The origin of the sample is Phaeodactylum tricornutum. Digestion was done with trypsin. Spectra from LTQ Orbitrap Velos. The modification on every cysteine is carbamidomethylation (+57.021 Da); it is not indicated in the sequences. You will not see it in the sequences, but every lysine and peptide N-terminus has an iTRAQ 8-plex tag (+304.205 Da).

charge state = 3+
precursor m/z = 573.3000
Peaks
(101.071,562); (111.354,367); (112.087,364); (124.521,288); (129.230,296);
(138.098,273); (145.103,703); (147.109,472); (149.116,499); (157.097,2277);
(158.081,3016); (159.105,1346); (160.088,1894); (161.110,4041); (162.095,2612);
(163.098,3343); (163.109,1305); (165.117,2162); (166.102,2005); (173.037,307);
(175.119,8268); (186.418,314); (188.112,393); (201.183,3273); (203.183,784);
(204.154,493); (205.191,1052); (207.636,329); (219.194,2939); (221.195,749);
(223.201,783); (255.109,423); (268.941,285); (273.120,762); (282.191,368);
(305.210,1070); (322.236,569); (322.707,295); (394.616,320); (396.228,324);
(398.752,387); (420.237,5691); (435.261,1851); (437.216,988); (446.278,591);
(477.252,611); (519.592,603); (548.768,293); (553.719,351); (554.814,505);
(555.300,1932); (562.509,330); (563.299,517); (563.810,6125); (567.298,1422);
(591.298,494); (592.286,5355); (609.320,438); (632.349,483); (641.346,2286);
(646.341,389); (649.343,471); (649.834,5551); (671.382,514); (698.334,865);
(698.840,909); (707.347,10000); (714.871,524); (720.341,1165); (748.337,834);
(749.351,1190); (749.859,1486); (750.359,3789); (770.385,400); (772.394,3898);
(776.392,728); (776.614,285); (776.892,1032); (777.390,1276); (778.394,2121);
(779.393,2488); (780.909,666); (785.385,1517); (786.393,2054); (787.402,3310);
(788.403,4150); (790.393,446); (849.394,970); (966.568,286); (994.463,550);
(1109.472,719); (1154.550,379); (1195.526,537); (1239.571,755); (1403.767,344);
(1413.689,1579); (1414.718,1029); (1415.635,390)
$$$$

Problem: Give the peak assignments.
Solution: 175.12 y1 +R | 437.22 y3 +FD | 435.26 y4++ +K | 563.81 y6++ +QE | 649.83 y8++ +GD | 420.24 b1 +D | 477.25 b2 +G | 592.29 b3 +D | 720.34 b4 +Q | 849.39 b5 +E | 641.35 b6++ +K | 714.87 b7++ +F | 772.39 b8++ +D | 273.12 y2-NH3 | 554.81 y6-H2O++ | 555.30 y6-NH3++ | 632.35 b6-H2O++ | 567.30 p-H2O+++ | 101.07 immonium Q | 112.09 immonium R-NH3 | 305.21 tag ion

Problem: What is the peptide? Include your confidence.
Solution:
1. DGDQEKFDR	99%

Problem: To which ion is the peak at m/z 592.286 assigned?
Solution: At m/z 592.286: b3, corresponding to the first 3 residues (DGD), charge 1+.